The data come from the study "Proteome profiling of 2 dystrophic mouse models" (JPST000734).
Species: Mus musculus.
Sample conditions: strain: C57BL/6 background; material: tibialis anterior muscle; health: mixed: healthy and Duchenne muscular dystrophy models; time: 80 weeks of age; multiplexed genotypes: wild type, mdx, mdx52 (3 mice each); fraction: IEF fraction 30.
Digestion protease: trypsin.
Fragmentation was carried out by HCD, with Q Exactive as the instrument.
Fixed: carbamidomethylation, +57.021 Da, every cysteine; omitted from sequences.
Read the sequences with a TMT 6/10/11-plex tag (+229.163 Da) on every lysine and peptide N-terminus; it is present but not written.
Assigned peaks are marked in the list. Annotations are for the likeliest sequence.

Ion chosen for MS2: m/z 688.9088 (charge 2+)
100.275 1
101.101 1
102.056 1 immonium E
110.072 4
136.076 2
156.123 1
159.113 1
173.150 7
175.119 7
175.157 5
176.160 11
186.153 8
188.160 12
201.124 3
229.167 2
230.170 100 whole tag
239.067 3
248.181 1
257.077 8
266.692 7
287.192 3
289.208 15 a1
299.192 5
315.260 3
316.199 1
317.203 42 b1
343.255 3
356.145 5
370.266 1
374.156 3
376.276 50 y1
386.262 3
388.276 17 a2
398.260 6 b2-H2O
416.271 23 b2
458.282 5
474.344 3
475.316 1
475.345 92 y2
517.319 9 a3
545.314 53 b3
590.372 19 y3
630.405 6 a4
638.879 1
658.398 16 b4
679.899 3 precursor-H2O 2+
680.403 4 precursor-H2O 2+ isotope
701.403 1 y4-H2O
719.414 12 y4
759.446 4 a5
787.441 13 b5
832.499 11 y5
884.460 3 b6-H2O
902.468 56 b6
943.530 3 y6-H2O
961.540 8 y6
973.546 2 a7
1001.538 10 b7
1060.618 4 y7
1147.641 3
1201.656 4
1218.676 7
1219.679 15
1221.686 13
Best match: SVELEDVK
Estimated confidence: 99%
Modified residues: only the fixed ones | Chemical formula: C55[13C]8H107N11[15N]2O20 | Calculated mass: 1375.7964 Da | Explained intensity: 78% | Bonds covered: 7 of 7 | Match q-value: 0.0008 | Observed mass: 1375.803 Da | Order not fixed by the main ion series: none